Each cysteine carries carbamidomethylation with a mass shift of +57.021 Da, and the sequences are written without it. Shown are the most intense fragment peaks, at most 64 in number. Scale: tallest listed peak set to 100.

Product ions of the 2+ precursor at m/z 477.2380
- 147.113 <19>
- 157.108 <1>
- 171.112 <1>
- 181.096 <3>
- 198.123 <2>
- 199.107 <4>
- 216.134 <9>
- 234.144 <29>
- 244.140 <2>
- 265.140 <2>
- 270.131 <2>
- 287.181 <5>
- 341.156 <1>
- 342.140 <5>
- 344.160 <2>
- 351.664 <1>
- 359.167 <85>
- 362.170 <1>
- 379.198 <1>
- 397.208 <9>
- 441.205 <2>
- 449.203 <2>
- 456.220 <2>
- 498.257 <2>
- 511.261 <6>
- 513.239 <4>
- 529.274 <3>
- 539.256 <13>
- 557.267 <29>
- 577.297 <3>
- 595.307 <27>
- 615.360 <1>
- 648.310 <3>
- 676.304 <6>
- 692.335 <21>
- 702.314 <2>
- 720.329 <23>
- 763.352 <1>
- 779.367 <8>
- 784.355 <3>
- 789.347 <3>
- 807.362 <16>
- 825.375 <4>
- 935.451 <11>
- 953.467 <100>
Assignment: RSDPTYSK - 99%
PTMs: none; Theoretical neutral mass: 952.4614 Da; Precursor mass error: +0.0 ppm; Matched intensity: 90%; Bonds covered: 6 of 7; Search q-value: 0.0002; Organism: Caenorhabditis elegans; Observed mass: 952.461 Da
Matched peaks: prec 953.467; b(3) 359.167; b(5) 557.267; y(2) 234.144; y(5) 595.307; b(6) 720.329; a(6) 692.335; y(1) 147.113; b(7) 807.362; b(5)-H2O 539.256; y(3) 397.208; y(2)-H2O 216.134; a(7) 779.367; b(3)-NH3 342.140; PT internal 199.107; y(5)-H2O 577.297; a(5) 529.274; b(7)-H2O 789.347; PT-H2O internal 181.096; b(4) 456.220; b(5)-H2O^2 270.131; PTY-H2O internal 344.160; b(2) 244.140; y(4) 498.257; b(6)-H2O 702.314; PTYS internal 449.203; b(3)-H2O 341.156; y(3)-H2O 379.198; b(6)-H2O^2 351.664; PTY internal 362.170; PT-CO internal 171.112

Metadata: Derived from Caenorhabditis elegans. Experimental condition: material: whole worm lysate, RNA bait pulldown; time: gravid adult; medium: NGM plates with E. coli HB101. The digestion used trypsin. MS instrument: Q Exactive. These are deconvoluted peaks, so an ion of higher charge, the precursor included, can appear at its 1+ m/z.